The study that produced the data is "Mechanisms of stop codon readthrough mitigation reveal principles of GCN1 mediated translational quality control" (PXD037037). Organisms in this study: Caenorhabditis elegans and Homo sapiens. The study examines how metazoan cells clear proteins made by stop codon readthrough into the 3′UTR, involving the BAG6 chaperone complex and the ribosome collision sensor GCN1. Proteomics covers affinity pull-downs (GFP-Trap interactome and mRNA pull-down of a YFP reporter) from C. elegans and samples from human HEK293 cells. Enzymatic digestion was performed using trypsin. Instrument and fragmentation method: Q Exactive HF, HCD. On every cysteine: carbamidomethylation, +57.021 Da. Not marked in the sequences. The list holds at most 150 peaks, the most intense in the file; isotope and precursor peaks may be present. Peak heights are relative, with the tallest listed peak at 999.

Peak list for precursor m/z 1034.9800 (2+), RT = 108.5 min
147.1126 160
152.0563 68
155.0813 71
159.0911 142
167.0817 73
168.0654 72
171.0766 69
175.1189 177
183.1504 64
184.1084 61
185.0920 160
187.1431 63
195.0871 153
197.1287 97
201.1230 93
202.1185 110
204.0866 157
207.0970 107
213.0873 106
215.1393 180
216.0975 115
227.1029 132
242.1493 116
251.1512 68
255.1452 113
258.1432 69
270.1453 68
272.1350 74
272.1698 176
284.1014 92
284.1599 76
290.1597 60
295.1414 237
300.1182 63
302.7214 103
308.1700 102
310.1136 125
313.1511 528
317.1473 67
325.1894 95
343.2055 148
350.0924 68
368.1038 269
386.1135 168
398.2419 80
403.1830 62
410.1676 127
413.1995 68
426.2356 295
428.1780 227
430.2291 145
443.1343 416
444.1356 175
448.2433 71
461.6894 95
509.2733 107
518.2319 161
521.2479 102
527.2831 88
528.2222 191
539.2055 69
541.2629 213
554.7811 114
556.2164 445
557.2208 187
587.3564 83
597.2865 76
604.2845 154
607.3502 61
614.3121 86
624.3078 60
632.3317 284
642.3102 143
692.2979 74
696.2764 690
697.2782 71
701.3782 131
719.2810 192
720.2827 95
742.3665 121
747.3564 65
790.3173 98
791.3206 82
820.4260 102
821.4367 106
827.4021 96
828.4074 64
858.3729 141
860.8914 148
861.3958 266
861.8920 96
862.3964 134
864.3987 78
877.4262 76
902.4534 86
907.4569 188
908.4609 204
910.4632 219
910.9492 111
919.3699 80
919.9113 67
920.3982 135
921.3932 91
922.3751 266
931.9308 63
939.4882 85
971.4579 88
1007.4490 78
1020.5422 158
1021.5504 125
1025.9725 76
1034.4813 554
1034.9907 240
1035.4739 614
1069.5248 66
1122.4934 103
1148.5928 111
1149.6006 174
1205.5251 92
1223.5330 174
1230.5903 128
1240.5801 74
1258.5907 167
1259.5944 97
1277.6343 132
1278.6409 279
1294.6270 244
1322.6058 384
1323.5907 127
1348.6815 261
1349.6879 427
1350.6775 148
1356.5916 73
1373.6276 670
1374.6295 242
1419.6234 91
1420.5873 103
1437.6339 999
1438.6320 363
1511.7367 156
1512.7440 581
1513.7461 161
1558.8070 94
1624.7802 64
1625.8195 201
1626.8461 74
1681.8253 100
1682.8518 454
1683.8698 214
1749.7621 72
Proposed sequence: RDNYM(ox)PEISTVDPSQLTS [0.90]
Mods: oxidation on M5 | Elemental formula: C86H137N23O34S | Calculated mass: 2067.9419 Da | Precursor error: +1.7 ppm | Backbone bonds with an ion: 10 of 17 | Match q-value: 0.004 | From protein: Small ribosomal subunit protein eS17 (rps-17, O01692) | Organism: Caenorhabditis elegans | Peptide ends: one end was not made by the enzyme | Order taken from the database: R1-D2, N3-M5, P6-E7, I8-S9, P13-S14, T17-S18
Assigned peaks: 207.0970 [y2 +TS] | 448.2433 [y4 +QL] | 632.3317 [y6 +PS] | 747.3564 [y7 +D] | 272.1350 [b2 +RD] | 696.2764 [b5 +NYM(ox)] | 922.3751 [b7 +PE] | 1122.4934 [b9 +IS] | 1223.5330 [b10 +T] | 1322.6058 [b11 +V] | 1437.6339 [b12 +D] | 1749.7621 [b15 +PSQ] | 931.9308 [b16++ +L] | 430.2291 [y4-H2O] | 614.3121 [y6-H2O] | 858.3729 [b7-CH4SO] | 971.4579 [b8-CH4SO] | 1205.5251 [b10-H2O] | 1373.6276 [b12-CH4SO] | 1419.6234 [b12-H2O] | 1420.5873 [b12-NH3] | 1025.9725 [precursor-H2O++] | 697.2782 [b5 isotope] | 1374.6295 [b12-CH4SO isotope] | 1438.6320 [b12 isotope]